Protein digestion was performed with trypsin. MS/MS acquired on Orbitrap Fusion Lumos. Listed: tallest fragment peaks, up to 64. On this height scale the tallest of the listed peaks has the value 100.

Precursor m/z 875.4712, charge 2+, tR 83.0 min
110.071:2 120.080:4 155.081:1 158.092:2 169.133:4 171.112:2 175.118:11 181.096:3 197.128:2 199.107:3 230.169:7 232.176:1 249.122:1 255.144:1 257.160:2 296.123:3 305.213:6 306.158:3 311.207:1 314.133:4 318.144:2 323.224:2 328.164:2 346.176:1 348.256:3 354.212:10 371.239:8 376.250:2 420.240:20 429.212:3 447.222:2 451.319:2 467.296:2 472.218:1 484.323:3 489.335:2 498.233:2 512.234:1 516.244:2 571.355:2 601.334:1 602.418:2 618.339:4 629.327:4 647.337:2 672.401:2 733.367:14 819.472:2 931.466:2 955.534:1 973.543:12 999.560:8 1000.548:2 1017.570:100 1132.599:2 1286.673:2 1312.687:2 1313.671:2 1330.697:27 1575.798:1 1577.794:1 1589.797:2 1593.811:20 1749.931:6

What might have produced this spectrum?
(tmtpro)-DPTDPTFTSLPVR
Estimated probability: 0.99

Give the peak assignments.
mz,ion
120.08,imm(F)
158.09,y1-NH3+
169.13,int. PV-CO
171.11,int. PT-CO
175.12,y1+
181.10,int. PT-H2O
197.13,int. PV
199.11,int. PT
249.12,int. TF
257.16,y2-NH3+
296.12,int. PTD-H2O
305.21,whole tag
314.13,int. PTD
328.16,int. PTF-H2O
346.18,int. PTF
354.21,y3-NH3+
371.24,y3+
420.24,b1+
447.22,int. PTFT
467.30,y4-NH3+
484.32,y4+
512.23,int. PTDPT
571.36,y5+
618.34,b3+
647.34,int. PTFTSL
672.40,y6+
733.37,b4+
819.47,y7+
931.47,b6+
999.56,y9-H2O+
1000.55,y9-NH3+
1017.57,y9+
1132.60,y10+
1312.69,y12-H2O+
1313.67,y12-NH3+
1330.70,y12+
1749.93,prec+

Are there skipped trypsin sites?
No, none.

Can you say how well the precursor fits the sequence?
The error is +0.5 ppm relative to the theoretical m/z of 875.4708.

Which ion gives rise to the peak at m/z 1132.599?
The peak at m/z 1132.599 comes from y10+, that is, the last 10 residues (DPTFTSLPVR), charge 1+.